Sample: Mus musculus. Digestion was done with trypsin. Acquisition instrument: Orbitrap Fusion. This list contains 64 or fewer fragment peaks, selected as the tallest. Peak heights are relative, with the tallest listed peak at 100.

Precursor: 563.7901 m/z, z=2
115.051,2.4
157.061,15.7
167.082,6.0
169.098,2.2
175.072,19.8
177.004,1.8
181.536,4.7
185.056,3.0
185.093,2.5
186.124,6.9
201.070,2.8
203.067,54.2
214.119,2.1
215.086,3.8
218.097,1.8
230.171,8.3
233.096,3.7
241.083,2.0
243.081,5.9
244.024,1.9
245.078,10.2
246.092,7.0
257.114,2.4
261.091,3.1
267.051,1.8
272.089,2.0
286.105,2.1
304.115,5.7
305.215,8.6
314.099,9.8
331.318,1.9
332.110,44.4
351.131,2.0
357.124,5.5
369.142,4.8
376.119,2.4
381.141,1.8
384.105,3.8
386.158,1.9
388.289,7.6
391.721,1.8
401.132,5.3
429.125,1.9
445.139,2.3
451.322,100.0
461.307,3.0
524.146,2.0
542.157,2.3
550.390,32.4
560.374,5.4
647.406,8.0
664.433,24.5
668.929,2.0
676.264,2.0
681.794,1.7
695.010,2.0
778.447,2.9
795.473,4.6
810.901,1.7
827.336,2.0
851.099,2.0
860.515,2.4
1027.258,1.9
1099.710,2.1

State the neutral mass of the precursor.
The value is 1125.566 Da, the product of (m/z − 1.00728) and 2.

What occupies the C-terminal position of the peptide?
K = lysine.

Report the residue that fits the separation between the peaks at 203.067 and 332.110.
A residue mass of 129.043, that of glutamate (E), matches the observed gap of 129.043.

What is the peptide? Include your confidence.
1. SDEMNVK[TMTpro] | 0.98

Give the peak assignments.
175.07 a2+
185.06 b2-H2O+
186.12 int NV-CO
203.07 b2+
214.12 int NV
218.10 int MN-CO
233.10 int EM-CO
243.08 int EM-H2O
245.08 int DE
246.09 int MN
261.09 int EM
304.12 a3+
305.22 tag ion
314.10 b3-H2O+
332.11 b3+
376.12 int DEM
445.14 b4-H2O+
451.32 y1+
550.39 y2+
647.41 y3-NH3+
664.43 y3+
676.26 b6+
778.45 y4-NH3+
795.47 y4+

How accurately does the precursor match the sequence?
We calculate m/z 563.7903, so the error is -0.4 ppm.